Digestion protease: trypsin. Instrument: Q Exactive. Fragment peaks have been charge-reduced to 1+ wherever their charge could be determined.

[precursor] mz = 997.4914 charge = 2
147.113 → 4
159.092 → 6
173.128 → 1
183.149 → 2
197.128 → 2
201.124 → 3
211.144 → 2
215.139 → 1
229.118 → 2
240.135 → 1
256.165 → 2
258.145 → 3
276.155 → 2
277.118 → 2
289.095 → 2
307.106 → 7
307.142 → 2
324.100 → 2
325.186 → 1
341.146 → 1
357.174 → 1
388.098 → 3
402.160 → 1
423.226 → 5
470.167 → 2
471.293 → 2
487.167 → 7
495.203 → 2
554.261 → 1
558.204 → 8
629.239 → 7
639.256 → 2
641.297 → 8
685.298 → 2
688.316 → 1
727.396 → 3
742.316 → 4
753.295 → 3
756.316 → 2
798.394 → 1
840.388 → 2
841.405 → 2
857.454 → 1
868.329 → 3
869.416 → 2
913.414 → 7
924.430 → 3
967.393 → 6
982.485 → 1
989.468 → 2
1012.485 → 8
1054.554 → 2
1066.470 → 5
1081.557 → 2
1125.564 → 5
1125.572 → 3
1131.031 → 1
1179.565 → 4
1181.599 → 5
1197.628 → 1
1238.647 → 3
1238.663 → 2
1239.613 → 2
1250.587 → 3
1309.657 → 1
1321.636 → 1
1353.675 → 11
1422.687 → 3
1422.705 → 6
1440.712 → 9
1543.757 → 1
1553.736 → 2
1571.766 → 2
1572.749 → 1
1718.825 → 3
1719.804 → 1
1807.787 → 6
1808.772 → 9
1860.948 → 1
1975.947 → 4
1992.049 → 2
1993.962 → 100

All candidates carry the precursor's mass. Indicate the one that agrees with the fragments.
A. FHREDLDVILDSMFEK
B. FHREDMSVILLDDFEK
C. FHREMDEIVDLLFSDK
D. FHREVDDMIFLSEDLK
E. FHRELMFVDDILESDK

Chosen: A (FHREDLDVILDSMFEK).

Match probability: 0.99
Ions assigned:
  147.113 y1
  276.155 y2
  423.226 y3
  554.261 y4
  641.297 y5
  756.316 y6
  869.416 y7
  982.485 y8
  1081.557 y9
  1309.657 y11
  1553.736 y13
  685.298 b5
  798.394 b6
  913.414 b7
  1012.485 b8
  1125.572 b9
  1238.647 b10
  1353.675 b11
  1440.712 b12
  1571.766 b13
  1718.825 b14
  924.430 b15++
  258.145 y2-H2O
  1179.565 y10-NH3
  1422.705 b12-H2O
  1543.757 a13
  1993.962 precursor